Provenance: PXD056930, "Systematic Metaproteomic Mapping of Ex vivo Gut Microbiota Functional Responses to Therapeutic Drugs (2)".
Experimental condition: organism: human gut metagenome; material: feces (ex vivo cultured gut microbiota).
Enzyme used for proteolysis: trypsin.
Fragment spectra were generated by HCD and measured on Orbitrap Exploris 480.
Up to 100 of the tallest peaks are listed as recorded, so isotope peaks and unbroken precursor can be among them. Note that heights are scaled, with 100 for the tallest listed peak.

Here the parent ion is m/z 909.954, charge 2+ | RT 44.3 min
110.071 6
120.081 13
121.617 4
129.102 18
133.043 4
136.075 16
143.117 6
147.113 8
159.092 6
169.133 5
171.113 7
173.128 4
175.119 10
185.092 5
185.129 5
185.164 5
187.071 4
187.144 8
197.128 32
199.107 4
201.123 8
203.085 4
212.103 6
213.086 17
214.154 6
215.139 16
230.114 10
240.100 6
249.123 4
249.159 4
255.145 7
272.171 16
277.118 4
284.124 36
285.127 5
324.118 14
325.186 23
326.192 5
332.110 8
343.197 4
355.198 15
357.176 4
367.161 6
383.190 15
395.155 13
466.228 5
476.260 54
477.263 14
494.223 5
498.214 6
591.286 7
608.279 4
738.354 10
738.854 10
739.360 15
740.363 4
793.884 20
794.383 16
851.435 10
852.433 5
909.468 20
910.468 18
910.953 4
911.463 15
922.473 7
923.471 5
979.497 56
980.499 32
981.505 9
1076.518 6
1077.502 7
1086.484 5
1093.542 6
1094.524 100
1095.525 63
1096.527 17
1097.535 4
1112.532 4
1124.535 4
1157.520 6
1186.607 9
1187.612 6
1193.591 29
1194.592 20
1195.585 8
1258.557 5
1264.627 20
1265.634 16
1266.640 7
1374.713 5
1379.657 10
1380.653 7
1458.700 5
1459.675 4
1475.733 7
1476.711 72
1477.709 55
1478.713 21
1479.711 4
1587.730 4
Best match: LTQPDAVN[+0.9840]GALFDGFPR [0.99]
Elemental formula: C82H123N21O26; Monoisotopic mass: 1817.8948 Da; Share of listed intensity explained: 75%; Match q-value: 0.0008; Residues whose order the peaks leave open: L1-T2, G14-F15
Peak annotations: imm(F) = 120.081, internal AV-CO = 143.117, internal AV = 171.113, y1 = 175.119, internal PD-CO = 185.092, internal AL = 185.129, internal DA = 187.071, a2 = 187.144, b2-H2O = 197.128, internal TQ-H2O = 212.103, internal PD = 213.086, b2 = 215.139, internal TQ = 230.114, y2-NH3 = 255.145, y2 = 272.171, internal PDA = 284.124, internal PDA 13C = 285.127, b3-H2O = 325.186, b3-H2O 13C = 326.192, b3 = 343.197, internal N[+0.9840]GAL = 357.176, internal PDAV = 383.190, y4 = 476.260, y4 13C = 477.263, y5 = 591.286, y6 = 738.354, y15-H2O^2 = 793.884, y15-H2O^2 13C = 794.383, y7 = 851.435, y7 13C = 852.433, y8 = 922.473, y8 13C = 923.471, y9 = 979.497, y9 13C = 980.499, y9 13C2 = 981.505, y10-H2O = 1076.518, y10-NH3 = 1077.502, y10 = 1094.524, y10 13C = 1095.525, y10 13C2 = 1096.527, y10 13C3 = 1097.535, y11 = 1193.591, y11 13C = 1194.592, y11 13C2 = 1195.585, y12 = 1264.627, y12 13C = 1265.634, y12 13C2 = 1266.640, y13 = 1379.657, y13 13C = 1380.653, y14-H2O = 1458.700, y14-NH3 = 1459.675, y14 = 1476.711, y14 13C = 1477.709, y14 13C2 = 1478.713, y14 13C3 = 1479.711, y15-NH3 = 1587.730